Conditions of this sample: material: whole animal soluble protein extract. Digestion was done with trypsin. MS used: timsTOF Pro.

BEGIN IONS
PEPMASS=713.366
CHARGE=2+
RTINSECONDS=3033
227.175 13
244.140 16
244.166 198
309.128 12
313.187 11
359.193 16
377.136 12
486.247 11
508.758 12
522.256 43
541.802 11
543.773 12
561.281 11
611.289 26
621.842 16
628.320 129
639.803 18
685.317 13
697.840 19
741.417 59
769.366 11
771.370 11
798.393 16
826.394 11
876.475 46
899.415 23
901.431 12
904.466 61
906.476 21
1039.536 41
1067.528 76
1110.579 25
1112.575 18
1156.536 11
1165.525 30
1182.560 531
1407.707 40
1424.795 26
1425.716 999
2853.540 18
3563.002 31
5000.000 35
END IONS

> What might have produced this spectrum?
RLWGDLYYDPK
Posterior probability: 0.99

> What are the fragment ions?
1425.716 precursor | 1182.560 b9 | 244.166 y2 | 628.320 b5 | 1067.528 b8 | 904.466 b7 | 876.475 a7 | 522.256 y4 | 1039.536 a8 | 1165.525 b9-17 | 611.289 b5-17 | 359.193 y3 | 685.317 y5 | 1156.536 y9